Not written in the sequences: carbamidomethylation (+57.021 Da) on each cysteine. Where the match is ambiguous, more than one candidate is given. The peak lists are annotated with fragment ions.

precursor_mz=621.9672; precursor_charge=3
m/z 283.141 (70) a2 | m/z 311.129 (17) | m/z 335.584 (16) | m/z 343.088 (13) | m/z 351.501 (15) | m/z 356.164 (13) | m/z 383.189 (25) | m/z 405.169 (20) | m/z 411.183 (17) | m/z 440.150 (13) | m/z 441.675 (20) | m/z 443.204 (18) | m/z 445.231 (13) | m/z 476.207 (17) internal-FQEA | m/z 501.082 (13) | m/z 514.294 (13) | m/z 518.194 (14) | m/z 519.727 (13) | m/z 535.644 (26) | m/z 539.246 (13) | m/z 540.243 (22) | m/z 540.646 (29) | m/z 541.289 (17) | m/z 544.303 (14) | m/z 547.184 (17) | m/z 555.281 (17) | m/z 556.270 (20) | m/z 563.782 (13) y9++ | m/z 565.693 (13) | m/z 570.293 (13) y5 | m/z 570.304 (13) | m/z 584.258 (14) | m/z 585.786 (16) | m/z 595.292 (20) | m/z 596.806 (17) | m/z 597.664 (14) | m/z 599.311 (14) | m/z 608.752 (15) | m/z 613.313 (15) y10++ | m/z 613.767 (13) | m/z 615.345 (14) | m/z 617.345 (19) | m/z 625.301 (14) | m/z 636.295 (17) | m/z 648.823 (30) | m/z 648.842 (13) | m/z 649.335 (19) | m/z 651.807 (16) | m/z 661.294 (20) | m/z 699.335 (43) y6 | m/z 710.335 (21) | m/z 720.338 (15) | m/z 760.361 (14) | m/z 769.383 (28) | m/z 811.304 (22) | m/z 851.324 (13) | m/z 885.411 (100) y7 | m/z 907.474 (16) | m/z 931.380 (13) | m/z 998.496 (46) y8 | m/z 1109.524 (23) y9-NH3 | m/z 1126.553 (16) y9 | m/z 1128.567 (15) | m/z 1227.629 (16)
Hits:
  YFQEAVQLWEAHQSK (prob. 99%)
Modifications: none
Chemical formula: C86H122N22O25
Cleavages seen: 6 of 14
Order not fixed by the main ion series: Y1-A5, A11-K15

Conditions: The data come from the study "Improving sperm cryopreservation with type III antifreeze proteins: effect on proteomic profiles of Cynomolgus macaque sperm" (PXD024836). Experimental condition: organism: Macaca fascicularis; material: sperm. Digestion enzyme: trypsin. Spectra were acquired on timsTOF Pro.